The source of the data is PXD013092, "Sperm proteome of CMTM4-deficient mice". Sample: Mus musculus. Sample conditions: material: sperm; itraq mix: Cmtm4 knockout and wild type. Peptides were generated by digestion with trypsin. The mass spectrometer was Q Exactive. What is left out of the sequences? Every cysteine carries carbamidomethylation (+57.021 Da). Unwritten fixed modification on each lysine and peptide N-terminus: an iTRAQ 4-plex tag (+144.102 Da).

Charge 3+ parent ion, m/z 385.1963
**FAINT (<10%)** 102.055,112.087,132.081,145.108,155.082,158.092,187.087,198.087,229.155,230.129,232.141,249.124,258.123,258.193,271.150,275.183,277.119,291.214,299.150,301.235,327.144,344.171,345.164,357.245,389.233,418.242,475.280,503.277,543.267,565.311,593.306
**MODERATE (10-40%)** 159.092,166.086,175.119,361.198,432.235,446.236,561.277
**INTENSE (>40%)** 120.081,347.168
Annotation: 175.119 y1 +R; 361.198 y2 +W; 432.235 y3 +A; 561.277 y4 +E; 232.141 b1 +S; 347.168 b2 +D; 446.236 b3 +V; 593.306 b4 +F; 158.092 y1-NH3; 344.171 y2-NH3; 543.267 y4-H2O; 418.242 a3; 565.311 a4; 230.129 internal AW-CO; 249.124 internal FE-CO; 258.123 internal AW; 277.119 internal FE; 102.055 imm(E); 112.087 imm(R-NH3); 120.081 imm(F); 159.092 imm(W); 145.108 cleaved tag
Leading candidate: SDVFEAWR, probability 0.99
Calculated mass: 1152.5686 Da
Explained intensity: 81%
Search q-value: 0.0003
From protein: Alpha-N-acetylglucosaminidase (Naglu, O88325)
Protein positions: 532-539
Taxon: Mus musculus